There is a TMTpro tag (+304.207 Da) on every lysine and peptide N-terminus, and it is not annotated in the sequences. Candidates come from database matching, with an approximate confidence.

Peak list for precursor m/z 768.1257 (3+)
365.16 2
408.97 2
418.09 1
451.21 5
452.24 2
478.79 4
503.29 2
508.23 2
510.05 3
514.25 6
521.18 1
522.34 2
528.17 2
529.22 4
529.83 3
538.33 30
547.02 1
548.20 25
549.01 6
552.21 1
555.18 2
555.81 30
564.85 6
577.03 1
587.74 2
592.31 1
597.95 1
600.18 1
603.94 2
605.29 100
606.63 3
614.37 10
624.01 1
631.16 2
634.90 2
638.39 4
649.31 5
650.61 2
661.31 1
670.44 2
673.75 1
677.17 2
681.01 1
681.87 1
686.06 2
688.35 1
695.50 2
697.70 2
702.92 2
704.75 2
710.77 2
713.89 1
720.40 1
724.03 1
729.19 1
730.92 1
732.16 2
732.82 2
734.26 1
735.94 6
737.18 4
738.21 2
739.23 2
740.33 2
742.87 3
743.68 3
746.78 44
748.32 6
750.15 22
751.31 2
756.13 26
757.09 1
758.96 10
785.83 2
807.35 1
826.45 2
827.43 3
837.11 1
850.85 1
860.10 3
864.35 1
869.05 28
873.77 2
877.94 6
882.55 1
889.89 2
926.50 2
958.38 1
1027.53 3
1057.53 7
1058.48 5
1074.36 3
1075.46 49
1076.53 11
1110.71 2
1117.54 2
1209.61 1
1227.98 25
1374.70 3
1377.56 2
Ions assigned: 605.29 [b(9)-18^2], 1075.46 [y(8)], 555.81 [b(8)-18^2], 538.33 [y(8)^2], 869.05 [b(15)-18^2], 548.20 [y(2)], 750.15 [y(4)], 1076.53 [y(8) M+1], 614.37 [b(9)^2], 1057.53 [y(8)-18], 748.32 [b(12)^2], 549.01 [y(2) M+1], 877.94 [b(15)^2], 564.85 [b(8)^2], 649.31 [y(3)], 451.21 [y(1)], 638.39 [y(10)^2], 827.43 [b(14)^2], 1027.53 [b(7)], 587.74 [y(9)^2], 751.31 [y(4) M+1], 826.45 [b(5)-17], 452.24 [y(1) M+1]
Proposed sequence: ISLQPIATVPNGGTTPK (99%)
PTMs: only the fixed ones
Chemical formula: C91[13C]14H178N22[15N]4O30
Error: -0.0 ppm
Share of listed intensity explained: 59%
Cleavages seen: 8 of 16
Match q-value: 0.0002
Precursor neutral mass: 2301.355 Da
Stretches of unproven order: I1-A7, P10-G12

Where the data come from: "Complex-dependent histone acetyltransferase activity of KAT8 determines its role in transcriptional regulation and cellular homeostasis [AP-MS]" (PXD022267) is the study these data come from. Sample species: Homo sapiens. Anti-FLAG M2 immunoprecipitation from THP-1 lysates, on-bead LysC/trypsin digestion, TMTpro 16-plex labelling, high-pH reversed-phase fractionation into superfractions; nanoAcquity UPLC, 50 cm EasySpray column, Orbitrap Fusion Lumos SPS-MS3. Digestion of the proteins employed trypsin. Instrument = Orbitrap Fusion Lumos; fragmentation = CID. Fragment masses are of low resolution, good to about 0.5 m/z.